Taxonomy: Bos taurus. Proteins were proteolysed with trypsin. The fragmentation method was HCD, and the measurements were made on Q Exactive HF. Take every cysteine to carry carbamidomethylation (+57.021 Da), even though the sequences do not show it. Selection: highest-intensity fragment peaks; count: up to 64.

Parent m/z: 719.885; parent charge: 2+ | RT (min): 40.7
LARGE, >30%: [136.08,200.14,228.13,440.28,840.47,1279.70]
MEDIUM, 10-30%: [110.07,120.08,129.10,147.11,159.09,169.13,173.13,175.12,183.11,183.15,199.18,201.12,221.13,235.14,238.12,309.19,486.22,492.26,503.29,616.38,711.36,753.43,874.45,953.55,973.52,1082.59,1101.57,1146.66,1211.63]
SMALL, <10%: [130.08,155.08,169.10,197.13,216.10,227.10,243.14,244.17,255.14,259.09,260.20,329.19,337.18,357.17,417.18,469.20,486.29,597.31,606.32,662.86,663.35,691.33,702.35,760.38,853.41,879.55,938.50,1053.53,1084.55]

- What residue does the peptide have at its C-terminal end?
  R, that is, arginine.

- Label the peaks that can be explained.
  y1 175.12; y5 503.29; y6 616.38; y7 753.43; y8 840.47; y9 953.55; y10 1082.59; y11 1211.63; y11(2+) 606.32; y12(2+) 662.86; b2 228.13; b3 357.17; b4 486.22; y11-H2O(2+) 597.31; b4-NH3 469.20; a2 200.14; int. TGG 216.10; imm. H 110.07

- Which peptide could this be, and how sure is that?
  1) NLEELSHLTGGLR - confident

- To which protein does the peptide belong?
  Calcium-activated chloride channel regulator 2 (CLCA2, A0A3Q1LZW2), residues 531 to 543.

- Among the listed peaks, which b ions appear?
  b2, b3 and b4.

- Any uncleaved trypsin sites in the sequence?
  No.

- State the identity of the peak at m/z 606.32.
  The ion at m/z 606.32 is y11(2+), corresponding to the last 11 residues (EELSHLTGGLR), charge 2+.